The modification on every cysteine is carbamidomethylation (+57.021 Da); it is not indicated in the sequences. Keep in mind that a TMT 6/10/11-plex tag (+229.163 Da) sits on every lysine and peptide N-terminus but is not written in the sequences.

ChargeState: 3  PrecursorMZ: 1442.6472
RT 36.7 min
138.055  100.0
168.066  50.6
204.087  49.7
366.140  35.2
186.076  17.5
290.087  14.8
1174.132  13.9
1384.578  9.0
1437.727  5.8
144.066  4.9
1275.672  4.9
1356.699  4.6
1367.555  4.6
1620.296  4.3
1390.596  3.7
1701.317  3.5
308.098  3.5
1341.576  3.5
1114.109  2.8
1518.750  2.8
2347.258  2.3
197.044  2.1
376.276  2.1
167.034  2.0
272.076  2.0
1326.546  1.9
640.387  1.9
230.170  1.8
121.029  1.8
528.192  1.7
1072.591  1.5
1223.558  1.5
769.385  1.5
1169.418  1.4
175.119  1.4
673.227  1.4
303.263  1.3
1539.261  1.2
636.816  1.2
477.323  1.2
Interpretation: TIEQERNASFVYTK carrying about 2180 Da of N-glycan of unsettled composition, taking the precursor as the M+2 isotope peak, 0.90
Peaks accounted for: 376.28 [y1 +K] | 477.32 [y2 +T] | 640.39 [y3 +Y] | 138.06 [HexNAc fragment] | 144.07 [HexNAc fragment] | 168.07 [HexNAc-2H2O] | 186.08 [HexNAc-H2O] | 204.09 [HexNAc] | 290.09 [NeuGc-H2O] | 308.10 [NeuGc] | 366.14 [HexHexNAc] | 528.19 [Hex2HexNAc] | 1072.59 [Y0++] | 1174.13 [Y1++] | 1275.67 [Y2++] | 1356.70 [Y3++] | 1437.73 [Y4++] | 1518.75 [Y5++] | 2347.26 [Y1] | 230.17 [whole tag]

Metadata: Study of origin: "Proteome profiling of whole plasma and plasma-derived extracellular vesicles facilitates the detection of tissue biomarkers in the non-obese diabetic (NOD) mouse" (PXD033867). This sample is of Mus musculus origin. The proteins had been digested by trypsin. MS/MS on Q Exactive HF, fragmentation by HCD.